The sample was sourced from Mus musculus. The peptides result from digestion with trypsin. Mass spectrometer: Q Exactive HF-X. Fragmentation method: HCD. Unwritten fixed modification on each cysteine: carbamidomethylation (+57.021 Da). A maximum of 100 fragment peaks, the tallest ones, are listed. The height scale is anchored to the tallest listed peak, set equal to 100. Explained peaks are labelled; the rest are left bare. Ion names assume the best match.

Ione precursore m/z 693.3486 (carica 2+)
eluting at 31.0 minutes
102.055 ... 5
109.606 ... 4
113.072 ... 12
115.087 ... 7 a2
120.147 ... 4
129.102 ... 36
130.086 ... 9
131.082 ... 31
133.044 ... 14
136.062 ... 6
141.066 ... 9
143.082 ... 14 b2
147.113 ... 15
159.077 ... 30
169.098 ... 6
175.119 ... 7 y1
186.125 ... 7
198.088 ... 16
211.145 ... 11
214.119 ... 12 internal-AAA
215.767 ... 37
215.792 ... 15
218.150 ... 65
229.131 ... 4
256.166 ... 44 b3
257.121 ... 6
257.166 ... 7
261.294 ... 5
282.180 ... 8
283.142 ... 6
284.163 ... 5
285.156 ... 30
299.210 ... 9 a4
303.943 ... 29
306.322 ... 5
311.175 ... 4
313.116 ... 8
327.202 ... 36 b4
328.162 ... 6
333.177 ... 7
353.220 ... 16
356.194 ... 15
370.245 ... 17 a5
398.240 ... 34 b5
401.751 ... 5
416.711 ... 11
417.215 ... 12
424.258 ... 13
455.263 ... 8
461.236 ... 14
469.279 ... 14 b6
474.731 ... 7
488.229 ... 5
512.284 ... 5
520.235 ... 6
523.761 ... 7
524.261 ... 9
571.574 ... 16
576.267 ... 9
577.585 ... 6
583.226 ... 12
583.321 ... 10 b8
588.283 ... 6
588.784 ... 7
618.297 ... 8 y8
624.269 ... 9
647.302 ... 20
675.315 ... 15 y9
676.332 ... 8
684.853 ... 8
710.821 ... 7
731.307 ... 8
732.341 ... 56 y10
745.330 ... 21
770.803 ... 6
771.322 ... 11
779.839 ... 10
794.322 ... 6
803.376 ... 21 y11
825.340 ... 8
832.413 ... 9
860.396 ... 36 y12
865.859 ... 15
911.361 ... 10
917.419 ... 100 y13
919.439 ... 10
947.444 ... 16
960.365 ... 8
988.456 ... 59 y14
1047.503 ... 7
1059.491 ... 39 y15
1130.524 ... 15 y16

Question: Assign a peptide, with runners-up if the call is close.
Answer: AALAAAGGAGGGGGGAGSR
Conf.: 0.99

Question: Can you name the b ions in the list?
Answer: b2, b3, b4, b5, b6 and b8.

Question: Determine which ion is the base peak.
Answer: You are looking at y13 at m/z 917.419, which corresponds to the last 13 residues (GGAGGGGGGAGSR), charge 1+.

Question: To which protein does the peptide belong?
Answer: Coiled-coil domain-containing protein 85C (Ccdc85c, E9Q6B2), residues 160 to 178.

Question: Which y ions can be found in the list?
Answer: y1, y8, y9, y10, y11, y12, y13, y14, y15 and y16.